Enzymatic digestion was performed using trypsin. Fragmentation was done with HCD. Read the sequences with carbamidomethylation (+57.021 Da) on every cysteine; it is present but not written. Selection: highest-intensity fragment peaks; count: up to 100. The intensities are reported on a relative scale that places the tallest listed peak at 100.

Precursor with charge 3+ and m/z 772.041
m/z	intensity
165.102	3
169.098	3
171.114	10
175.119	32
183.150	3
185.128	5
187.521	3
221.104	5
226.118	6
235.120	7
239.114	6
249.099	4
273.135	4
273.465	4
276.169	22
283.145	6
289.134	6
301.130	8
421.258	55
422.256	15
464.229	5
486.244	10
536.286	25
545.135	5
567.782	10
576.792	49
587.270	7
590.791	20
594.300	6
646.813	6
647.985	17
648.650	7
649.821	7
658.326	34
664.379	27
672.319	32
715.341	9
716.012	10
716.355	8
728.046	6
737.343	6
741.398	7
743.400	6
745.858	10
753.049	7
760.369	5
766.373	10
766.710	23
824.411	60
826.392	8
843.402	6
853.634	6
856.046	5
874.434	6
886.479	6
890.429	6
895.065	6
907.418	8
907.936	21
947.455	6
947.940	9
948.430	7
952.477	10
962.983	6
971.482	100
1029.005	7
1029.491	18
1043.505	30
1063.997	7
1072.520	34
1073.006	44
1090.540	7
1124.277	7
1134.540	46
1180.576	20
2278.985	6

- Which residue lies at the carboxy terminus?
  Arginine, i.e. R.

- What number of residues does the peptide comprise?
  Length: 18 residues.

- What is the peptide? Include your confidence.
  GLSDKQREEHYFCKDFVR - almost certain

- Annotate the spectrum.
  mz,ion
175.119,y1
421.258,y3
536.286,y4
664.379,y5
824.411,y6
971.482,y7
486.244,y7^2
1134.540,y8
567.782,y8^2
843.402,y12^2
715.341,y16^3
171.114,b2
1043.505,b9
1180.576,b10
590.791,b10^2
672.319,b11^2
745.858,b12^2
1063.997,y16-NH3^2
737.343,b12-NH3^2
766.373,precursor-NH3^3
273.135,int. HY-CO
289.134,int. CK
301.130,int. HY
766.710,precursor-NH3^3+i